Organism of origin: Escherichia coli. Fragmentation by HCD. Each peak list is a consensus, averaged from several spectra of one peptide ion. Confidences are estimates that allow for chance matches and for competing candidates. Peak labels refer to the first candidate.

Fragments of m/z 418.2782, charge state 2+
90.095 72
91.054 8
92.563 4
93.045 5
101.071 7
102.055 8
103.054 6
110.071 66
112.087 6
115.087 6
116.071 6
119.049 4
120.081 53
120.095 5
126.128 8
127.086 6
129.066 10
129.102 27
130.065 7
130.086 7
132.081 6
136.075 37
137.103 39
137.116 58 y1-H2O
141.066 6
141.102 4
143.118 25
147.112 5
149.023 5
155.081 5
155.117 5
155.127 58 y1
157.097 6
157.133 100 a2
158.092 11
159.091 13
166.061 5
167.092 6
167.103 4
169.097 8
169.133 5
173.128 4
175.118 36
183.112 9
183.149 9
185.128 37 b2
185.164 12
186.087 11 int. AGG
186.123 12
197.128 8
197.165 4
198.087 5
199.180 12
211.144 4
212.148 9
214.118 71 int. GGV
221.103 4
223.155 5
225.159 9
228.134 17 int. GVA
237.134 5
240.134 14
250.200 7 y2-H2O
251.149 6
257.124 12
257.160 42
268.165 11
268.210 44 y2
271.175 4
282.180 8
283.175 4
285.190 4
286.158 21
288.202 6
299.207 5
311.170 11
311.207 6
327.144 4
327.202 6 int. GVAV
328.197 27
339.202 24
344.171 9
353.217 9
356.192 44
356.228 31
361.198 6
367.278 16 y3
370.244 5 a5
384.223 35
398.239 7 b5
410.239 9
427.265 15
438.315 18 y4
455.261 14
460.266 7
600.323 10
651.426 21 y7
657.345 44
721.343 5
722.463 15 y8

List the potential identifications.
LAGGVAVIK(+8.01), firm, 99%

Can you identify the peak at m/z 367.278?
What appears at m/z 367.278 is y3, namely the last 3 residues (VIK), charge 1+.